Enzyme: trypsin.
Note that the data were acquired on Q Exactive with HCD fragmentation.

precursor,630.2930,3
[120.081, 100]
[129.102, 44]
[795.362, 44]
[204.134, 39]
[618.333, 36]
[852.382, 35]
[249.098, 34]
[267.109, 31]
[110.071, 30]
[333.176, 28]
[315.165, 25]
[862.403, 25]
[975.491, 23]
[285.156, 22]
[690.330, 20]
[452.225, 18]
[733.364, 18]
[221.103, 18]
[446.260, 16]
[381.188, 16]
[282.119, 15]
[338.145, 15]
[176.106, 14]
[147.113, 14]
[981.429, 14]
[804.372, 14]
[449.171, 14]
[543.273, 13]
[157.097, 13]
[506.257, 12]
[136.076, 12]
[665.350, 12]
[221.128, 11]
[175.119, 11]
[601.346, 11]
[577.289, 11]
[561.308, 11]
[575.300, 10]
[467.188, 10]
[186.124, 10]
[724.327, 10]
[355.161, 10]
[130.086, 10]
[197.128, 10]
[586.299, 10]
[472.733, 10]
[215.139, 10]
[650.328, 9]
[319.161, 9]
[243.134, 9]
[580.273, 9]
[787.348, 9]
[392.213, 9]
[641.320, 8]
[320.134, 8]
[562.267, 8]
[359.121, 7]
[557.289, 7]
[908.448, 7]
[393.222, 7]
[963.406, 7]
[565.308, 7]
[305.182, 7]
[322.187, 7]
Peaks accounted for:
147.113  y1 +K
305.182  y3 +GT
392.213  y4 +S
506.257  y5 +N
724.327  y6 +W(+31.99)
852.382  y8 +GA
981.429  y9 +E
282.119  b3 +GSH
381.188  b4 +V
452.225  b5 +A
565.308  b6 +I
795.362  b8 +DD
908.448  b9 +I
129.102  y1-H2O
130.086  y1-NH3
110.071  immonium H
Putative peptide: GSHVAIDDIEGAW(+31.99)NSGTK, 0.85
Chemical formula: C79H121N23O31 | Theoretical neutral mass: 1887.8599 Da | Precursor mass error: -1.4 ppm | Intensity explained: 27% | Bonds covered: 12 of 17 | Observed mass: 1887.857 Da | Order taken from the database: G1-H3, G11-A12, G16-T17